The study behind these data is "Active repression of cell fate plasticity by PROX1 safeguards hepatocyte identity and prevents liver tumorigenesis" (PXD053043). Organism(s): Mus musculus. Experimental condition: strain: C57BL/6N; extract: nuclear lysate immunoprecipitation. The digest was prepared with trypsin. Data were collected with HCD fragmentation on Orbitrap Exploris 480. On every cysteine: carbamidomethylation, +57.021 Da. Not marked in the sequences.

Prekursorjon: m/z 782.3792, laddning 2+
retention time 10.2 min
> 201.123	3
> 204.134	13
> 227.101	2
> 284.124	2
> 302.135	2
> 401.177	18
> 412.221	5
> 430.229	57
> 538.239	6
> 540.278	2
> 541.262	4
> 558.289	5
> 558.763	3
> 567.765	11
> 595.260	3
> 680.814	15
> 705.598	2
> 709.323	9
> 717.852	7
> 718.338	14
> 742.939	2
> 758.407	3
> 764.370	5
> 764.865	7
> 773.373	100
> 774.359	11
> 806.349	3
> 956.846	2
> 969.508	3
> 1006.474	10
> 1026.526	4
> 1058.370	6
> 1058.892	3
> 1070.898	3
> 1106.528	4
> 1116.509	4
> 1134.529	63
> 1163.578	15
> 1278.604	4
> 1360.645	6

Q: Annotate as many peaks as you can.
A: {"204.13": "y2 +GK", "430.23": "y4 +PE", "558.29": "y5 +Q", "758.41": "y7 +SL", "969.51": "y9 +PN", "1026.53": "y10 +G", "1163.58": "y11 +H", "1278.60": "y12 +D", "717.85": "y13++ +R", "401.18": "b3 +ERD", "538.24": "b4 +H", "595.26": "b5 +G", "806.35": "b7 +PN", "1006.47": "b9 +SL", "1134.53": "b10 +Q", "567.77": "b10++", "1360.65": "b12 +PE", "680.81": "b12++", "709.32": "b13++ +G", "412.22": "y4-H2O", "540.28": "y5-H2O", "541.26": "y5-NH3", "1116.51": "b10-H2O", "558.76": "b10-H2O++", "1106.53": "a10", "773.37": "p-H2O++", "201.12": "int SL", "227.10": "int PE", "284.12": "int PEG"}

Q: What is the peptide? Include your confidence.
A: ERDHGPNSLQPEGK
Posterior probability: 99%

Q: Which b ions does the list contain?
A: b3, b4, b5, b7, b9, b10, b12 and b13.